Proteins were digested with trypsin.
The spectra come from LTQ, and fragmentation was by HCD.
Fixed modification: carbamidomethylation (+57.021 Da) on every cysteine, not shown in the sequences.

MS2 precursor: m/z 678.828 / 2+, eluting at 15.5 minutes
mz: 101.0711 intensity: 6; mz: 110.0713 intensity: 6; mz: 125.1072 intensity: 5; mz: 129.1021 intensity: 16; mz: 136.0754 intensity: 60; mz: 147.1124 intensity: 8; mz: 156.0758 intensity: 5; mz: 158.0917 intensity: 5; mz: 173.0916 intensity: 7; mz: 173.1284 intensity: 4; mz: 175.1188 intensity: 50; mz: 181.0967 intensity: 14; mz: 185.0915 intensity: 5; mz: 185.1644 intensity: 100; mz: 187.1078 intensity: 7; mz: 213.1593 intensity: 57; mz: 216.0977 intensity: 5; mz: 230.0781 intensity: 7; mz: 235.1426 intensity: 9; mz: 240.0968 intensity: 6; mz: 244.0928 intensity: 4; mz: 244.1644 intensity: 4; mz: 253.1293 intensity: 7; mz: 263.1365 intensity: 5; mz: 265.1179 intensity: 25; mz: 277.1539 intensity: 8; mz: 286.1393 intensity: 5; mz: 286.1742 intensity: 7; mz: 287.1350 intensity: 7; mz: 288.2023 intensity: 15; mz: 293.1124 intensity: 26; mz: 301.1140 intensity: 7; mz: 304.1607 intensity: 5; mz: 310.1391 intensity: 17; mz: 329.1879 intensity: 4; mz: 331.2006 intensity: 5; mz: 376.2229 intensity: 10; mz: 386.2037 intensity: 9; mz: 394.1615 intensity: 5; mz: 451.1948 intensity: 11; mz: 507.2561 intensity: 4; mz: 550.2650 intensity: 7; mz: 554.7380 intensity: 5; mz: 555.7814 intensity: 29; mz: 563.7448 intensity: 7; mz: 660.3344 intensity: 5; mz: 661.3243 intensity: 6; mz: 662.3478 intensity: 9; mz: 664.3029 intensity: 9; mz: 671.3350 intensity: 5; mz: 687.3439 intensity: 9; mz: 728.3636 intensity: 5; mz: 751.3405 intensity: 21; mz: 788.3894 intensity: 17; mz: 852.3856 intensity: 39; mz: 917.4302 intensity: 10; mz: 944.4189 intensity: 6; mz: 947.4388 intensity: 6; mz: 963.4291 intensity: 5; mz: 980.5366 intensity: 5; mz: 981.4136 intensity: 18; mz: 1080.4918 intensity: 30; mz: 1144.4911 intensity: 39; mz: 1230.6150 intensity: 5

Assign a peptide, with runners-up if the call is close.
IVYETSNVM[Oxidation]ER
Estimated probability: 0.99

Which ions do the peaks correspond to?
Imm-Y (136.08), y1-NH3 (158.09), y1 (175.12), a2 (185.16), b2 (213.16), VY-CO internal (235.14), VY internal (263.14), YE-CO internal (265.12), y2-NH3 (287.14), YE internal (293.11), y2 (304.16), b3 (376.22), YET internal (394.16), y3 (451.19), y4 (550.27), y9-H2O++ (563.74), y5 (664.30), y6-CH4SO (687.34), y6 (751.34), y7-CH4SO (788.39), y7 (852.39), y8-CH4SO (917.43), y8-H2O (963.43), y9-CH4SO (1080.49), y9 (1144.49)

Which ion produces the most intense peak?
The peak at m/z 185.1644 comes from a2, that is, the first 2 residues (IV), charge 1+, minus CO.